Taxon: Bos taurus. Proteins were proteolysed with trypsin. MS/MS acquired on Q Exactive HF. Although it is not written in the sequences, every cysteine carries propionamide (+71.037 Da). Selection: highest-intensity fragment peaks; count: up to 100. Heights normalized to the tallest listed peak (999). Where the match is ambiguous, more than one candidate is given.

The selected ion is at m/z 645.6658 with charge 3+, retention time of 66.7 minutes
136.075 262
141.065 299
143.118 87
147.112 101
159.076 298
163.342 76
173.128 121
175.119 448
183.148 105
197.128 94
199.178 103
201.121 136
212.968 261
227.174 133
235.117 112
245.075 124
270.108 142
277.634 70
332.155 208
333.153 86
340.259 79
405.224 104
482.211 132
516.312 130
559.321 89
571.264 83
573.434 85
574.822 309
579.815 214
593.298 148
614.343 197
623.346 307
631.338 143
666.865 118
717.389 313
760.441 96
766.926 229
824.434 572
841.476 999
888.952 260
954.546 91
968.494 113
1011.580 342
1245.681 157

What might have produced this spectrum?
1) GTEDVTSPHGIPLDLLDR | 99%

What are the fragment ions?
141.065 [b2-H2O], 159.076 [b2], 173.128 [internal VT-CO], 175.119 [y1], 199.178 [internal LL-CO], 201.121 [internal VT], 227.174 [internal LL], 235.117 [internal PH], 245.075 [internal ED], 270.108 [b3-H2O], 405.224 [internal PHGI], 482.211 [b10-H2O++], 516.312 [y4], 574.822 [y10++], 614.343 [y11-H2O++], 623.346 [y11++], 631.338 [y5], 666.865 [y12++], 717.389 [y13++], 766.926 [y14++], 824.434 [y15++], 841.476 [y7], 888.952 [y16++], 1011.580 [y9], 1245.681 [y11]

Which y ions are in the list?
y1, y4, y5, y7, y9, y10, y11, y12, y13, y14, y15 and y16.